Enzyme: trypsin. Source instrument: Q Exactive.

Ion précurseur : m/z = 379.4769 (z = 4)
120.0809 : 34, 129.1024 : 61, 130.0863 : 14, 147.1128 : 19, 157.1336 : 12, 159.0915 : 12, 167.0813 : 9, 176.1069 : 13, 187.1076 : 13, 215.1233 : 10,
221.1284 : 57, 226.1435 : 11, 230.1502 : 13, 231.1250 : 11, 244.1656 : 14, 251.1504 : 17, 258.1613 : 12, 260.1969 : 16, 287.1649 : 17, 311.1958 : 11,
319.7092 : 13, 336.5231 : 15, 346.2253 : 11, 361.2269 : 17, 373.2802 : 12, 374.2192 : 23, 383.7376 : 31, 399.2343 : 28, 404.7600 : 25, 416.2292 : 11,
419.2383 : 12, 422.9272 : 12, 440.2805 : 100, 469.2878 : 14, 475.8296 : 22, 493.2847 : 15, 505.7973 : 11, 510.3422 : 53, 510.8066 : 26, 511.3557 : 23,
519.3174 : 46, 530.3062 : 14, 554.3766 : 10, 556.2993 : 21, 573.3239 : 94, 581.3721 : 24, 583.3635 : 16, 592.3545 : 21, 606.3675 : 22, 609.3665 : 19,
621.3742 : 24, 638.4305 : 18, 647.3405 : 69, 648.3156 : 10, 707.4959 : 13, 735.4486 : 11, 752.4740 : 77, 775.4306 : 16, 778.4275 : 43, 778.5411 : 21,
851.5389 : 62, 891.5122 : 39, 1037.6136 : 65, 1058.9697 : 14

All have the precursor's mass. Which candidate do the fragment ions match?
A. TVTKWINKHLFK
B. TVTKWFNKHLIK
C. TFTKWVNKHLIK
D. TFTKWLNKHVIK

Answer: C
Ion types: b and y; matched: 1 for A, 7 for B, 12 for C and 8 for D.

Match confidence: 99%
Ions assigned:
  120.08 imm. F
  129.10 y1-H2O
  130.09 y1-NH3
  147.11 y1
  159.09 imm. W
  221.13 a2
  231.13 b4-NH3++
  260.20 y2
  373.28 y3
  416.23 internal TKW
  419.24 b10+++
  422.93 y10+++
  493.28 internal NKHL
  510.34 y4
  510.81 y8-NH3++
  519.32 y8++
  583.36 y9++
  638.43 y5
  735.45 y6-NH3
  752.47 y6
  851.54 y7
  1037.61 y8